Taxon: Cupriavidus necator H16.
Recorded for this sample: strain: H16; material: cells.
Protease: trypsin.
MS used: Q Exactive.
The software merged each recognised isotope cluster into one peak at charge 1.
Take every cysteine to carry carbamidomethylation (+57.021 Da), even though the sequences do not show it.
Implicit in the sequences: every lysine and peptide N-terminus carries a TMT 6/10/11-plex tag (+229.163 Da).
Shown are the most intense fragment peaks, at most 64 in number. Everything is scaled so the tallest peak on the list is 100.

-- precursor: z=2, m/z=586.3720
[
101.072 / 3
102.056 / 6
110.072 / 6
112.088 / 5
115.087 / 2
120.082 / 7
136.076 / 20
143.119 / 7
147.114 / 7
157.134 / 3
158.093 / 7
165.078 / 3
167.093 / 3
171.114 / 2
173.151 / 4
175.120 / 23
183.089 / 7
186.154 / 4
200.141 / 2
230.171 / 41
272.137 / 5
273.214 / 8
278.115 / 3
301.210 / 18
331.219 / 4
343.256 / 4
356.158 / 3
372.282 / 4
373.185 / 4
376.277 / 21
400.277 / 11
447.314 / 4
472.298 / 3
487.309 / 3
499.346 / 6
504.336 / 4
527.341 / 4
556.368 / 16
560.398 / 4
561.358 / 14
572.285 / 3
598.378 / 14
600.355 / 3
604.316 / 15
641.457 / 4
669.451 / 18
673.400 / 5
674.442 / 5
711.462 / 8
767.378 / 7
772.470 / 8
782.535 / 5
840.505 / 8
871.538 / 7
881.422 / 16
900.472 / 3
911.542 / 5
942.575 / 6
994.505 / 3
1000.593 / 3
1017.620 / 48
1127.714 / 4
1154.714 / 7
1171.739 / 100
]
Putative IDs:
1. AVVGIITNR, 0.99
Molecular formula: C49[13C]4H95N14[15N]O14; Precursor mass error: +0.6 ppm; Bond coverage: 7 of 8; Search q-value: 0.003; Protein: Inosine-5'-monophosphate dehydrogenase (guaB, Q0KA41); Location: 127-135; Protein's organism: Cupriavidus necator; Precursor neutral mass: 1170.729 Da; Stretches of unproven order: T7-N8
Fragment matches: 175.120 y1, 673.400 y6, 772.470 y7, 871.538 y8, 301.210 b1, 400.277 b2, 499.346 b3, 556.368 b4, 669.451 b5, 782.535 b6, 158.093 y1-NH3, 272.137 y2-NH3, 373.185 y3-NH3, 273.214 a1, 372.282 a2, 641.457 a5, 1171.739 prec, 112.088 R-NH3 immonium, 230.171 whole tag